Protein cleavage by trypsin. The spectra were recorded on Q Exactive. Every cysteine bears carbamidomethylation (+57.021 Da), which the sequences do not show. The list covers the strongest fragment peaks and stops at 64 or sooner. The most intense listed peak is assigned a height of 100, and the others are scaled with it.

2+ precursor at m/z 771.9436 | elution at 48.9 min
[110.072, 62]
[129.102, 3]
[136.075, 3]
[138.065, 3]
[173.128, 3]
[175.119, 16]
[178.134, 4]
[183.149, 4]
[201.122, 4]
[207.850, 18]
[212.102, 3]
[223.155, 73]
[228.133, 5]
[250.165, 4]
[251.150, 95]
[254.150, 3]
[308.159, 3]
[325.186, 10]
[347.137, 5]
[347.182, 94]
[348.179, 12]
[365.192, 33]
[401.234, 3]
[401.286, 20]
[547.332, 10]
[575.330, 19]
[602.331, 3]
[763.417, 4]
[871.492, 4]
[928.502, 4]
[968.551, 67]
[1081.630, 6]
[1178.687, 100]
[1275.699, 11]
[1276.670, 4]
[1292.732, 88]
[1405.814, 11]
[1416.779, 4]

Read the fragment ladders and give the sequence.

The neutral mass is 1541.873 Da for the 2+ precursor at m/z 771.9436.

y ladder (C-terminus first), start = water + proton (19.018):
y1 175.119: +156.101 = R
y3 401.286: +226.167 = perhaps L/I + L/I
y ion 871.492: +470.206 = an unassigned stretch
y ion 968.551: +97.059 = P
y ion 1081.630: +113.079 = L/I
y ion 1178.687: +97.057 = P
y ion 1292.732: +114.045 = N
y ion 1405.814: +113.082 = L/I
The last y ion falls 137.07 short of MH+, which corresponds to H

The b series goes from the N-terminus, and its starting value is a proton (1.007):
b2 251.150: +250.143 = a mass that would fit H + L/I
b3 365.192: +114.042 = N
b5 575.330: +210.138 = a mass that would fit L/I + P

That gives HLNPLP[470.206 Da][226.167 Da]R; these steps do not settle the rest. Each L may be isoleucine.

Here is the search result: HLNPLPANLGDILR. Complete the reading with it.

ANLGD weighs 470.213, for the gap of 470.206.
IL weighs 226.168, for the gap of 226.167.
Calculated mass 1541.868 Da; observed 1541.873 Da.

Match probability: 99%
Peak assignments:
m/z 1178.687: y(11)
m/z 251.150: b(2)
m/z 347.182: b(3)-H2O
m/z 1292.732: y(12)
m/z 223.155: a(2)
m/z 968.551: y(9)
m/z 110.072: imm H
m/z 365.192: b(3)
m/z 401.286: y(3)
m/z 575.330: b(5)
m/z 175.119: y(1)
m/z 1275.699: y(12)-NH3
m/z 1405.814: y(13)
m/z 547.332: a(5)
m/z 325.186: int LNP
m/z 1081.630: y(10)
m/z 228.133: int LN
m/z 871.492: y(8)
m/z 212.102: int NP